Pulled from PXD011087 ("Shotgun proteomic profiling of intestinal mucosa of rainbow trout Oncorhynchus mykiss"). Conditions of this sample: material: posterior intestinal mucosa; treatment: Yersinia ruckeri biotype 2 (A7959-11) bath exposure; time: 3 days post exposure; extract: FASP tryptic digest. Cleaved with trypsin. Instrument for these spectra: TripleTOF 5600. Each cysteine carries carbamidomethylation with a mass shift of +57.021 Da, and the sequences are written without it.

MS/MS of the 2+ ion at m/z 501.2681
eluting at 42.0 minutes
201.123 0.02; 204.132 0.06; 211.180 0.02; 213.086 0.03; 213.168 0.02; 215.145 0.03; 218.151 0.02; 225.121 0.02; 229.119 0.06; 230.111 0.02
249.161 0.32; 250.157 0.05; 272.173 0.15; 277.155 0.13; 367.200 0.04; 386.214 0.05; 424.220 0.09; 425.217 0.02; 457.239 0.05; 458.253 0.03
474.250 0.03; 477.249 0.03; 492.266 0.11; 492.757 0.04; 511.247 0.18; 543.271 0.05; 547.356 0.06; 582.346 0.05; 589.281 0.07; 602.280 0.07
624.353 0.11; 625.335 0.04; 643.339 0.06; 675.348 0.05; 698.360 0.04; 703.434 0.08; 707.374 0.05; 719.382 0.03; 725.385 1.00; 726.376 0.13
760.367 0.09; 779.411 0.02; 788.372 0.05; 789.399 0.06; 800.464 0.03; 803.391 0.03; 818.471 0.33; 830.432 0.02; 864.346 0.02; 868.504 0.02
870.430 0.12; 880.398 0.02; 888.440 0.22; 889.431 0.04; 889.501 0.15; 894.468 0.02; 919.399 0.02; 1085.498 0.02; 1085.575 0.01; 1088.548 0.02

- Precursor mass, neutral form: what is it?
  1000.522 Da, found by subtracting 1.00728 from the m/z and multiplying the difference by 2.

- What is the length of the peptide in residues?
  9 residues in total.

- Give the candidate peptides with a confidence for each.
  IYTLSGYGK
Probability correct: 99%

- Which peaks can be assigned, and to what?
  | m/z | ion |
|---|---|
| 725.385 | y7 |
| 249.161 | a2 |
| 888.440 | y8 |
| 511.247 | y5 |
| 277.155 | b2 |
| 870.430 | y8-H2O |
| 492.266 | p-H2O 2+ |
| 424.220 | y4 |
| 204.132 | y2 |
| 707.374 | y7-H2O |
| 367.200 | y3 |
| 492.757 | p-NH3 2+ |
| 201.123 | int. LS |

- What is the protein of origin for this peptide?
  Phospholipase B-like (plbd1a, A0A8C7VEG1), residues 398 to 406 (shared; other genes: 3).

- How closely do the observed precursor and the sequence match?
  From the calculated m/z, 501.2687, an error of -1.3 ppm follows.